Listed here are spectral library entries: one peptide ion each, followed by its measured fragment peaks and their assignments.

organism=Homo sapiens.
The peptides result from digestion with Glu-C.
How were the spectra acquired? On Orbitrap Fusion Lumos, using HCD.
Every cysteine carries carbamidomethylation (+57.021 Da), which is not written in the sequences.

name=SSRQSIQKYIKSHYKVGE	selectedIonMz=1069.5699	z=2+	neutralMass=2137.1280
ProductMz Abund (%)     label
-----------------------------
  110.071        17 immonium H
  129.102        22
  159.092         3
  178.254        30
  204.086         3
  225.098         4   int(SH)
  228.171         3   int(KV)
  240.134         4
  248.115         3
  248.150         3
  255.150         4
  266.126         7
  266.162        13
  272.176        12
  274.130         4
  292.141         7
  292.166         7   int(KY)
  301.130         5   int(HY)
  310.151         9
  331.173         7        b3
  341.145         3
  388.164         4  int(SHY)
  432.246        20        y4
  438.247         9
  488.199         9
  516.258         7 int(KSHY)
  539.295         4
  595.311        11        y5
  615.328         3
  659.351         7        b6
  732.369         9        y6
  758.428         5
  763.916         4 b13-NH3++
  772.422         5     b13++
  772.925         8 b13++ iso1
  787.406         4        b7
  788.412         5
  796.398         3
  819.402        13        y7
  839.956         5
  840.457         7     y14++
  853.956        12     b14++
  854.455        31
  862.971         3
  895.490         3 y15-H2O++
  903.990         5
  909.495         4 b15-NH3++
  915.503        12        b8
  918.001        32     b15++
  918.503        67 b15++ iso1
  945.517         3
  947.498        11        y8
  950.026         6
  953.532         4
  954.038        11
  958.530        23 b16-H2O++
  959.031        57 b16-NH3++
  960.017         3
  967.534        32     b16++
  968.036       100
  996.547        24
 1005.552        11
 1012.988         4
 1026.739         3
 1037.007         4
 1052.065         5
 1052.554         8
 1060.568        14        y9
 1061.065        51 precursor-NH3++
 1078.563         9        b9
 1163.648         6       a10
 1181.221         4
 1184.230         3
 1191.648        12       b10
 1208.672         4
 1218.244         4
 1223.622         3
 1224.635         5
 1247.259         4
 1247.599         4
 1255.924         3
 1268.931         4
 1280.277         4
 1280.607         7
 1280.941         7
 1281.278         5
 1319.743        15       b11
 1320.745        21  b11 iso1
 1323.310         4
 1389.768         5
 1406.778         4       b12
 1407.770         6  b12 iso1
 1516.857         3
 1536.760         4
 1543.828         9       b13
 1544.833        15  b13 iso1
 1679.902         6       y14
 1706.880         5       b14
 1707.898        13
 1897.100         3
Assignment confidence: very strong, 99%

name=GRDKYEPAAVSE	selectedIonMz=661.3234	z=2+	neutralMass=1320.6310
ProductMz Abund (%)     label
-----------------------------
  115.087         6
  129.102        32
  136.076         9 immonium Y
  141.102        11 int(PA-CO)
  148.061        28        y1
  169.097        28   int(PA)
  171.113         5   int(AV)
  178.249        13
  178.259        21
  186.124         5
  187.108         8   int(VS)
  217.082        11    y2-H2O
  219.098         6
  235.093        72        y2
  240.135        35  int(PAA)
  254.150         6
  256.166        17
  258.109         6
  258.145         4  int(AVS)
  261.145         9
  300.156         6
  311.208         7
  313.224         7
  314.227        10
  327.202         4
  328.206         8
  334.162         9        y3
  339.203        16 int(PAAV)
  375.182         4      b6++
  400.184         5
  401.187         7
  401.260         5
  406.166         5
  419.213         6
  420.218         9
  423.709        11      b7++
  425.221         7
  442.231         5
  443.233        13
  445.230         9
  457.252         7        b4
  459.228        20      b8++
  473.244         5
  480.749        29
  485.741         8  b9-H2O++
  486.250         7
  486.347        12
  494.747       100      b9++
  496.332        12
  502.745         5
  503.248         6
  508.762        15
  513.341         7
  514.271         8
  514.343        36
  521.771         6
  522.270         6
  530.283        43
  533.302         7
  538.263        12
  544.281        67     b10++
  550.271         5
  573.287        11        y6
  578.790         7 b11-H2O++
  587.797        13     b11++
  620.317         9        b5
  637.320         8
  641.318         7
  641.820        23
  642.322        24
  643.315         6
  643.385        14
  644.371         6
  652.317         7 precursor-H2O++
  652.819         8 precursor-H2O++ iso1
  655.325        11
  698.359        14
  699.361        15
  721.363         5        a6
  742.778         5
  743.113         5
  749.357        59        b6
  781.864         4
  782.879         7
  820.396        19
  836.390         5
  846.413         6        b7
  848.426        12
  874.437         4
  889.452         7        a8
  891.436         7
  912.943         4
  917.446        18        b8
  919.462        14
  960.491        15        a9
  988.484        40        b9
  990.502         6
 1059.557        20       a10
 1075.520         5
 1087.551        32       b10
Assignment confidence: very strong, 99%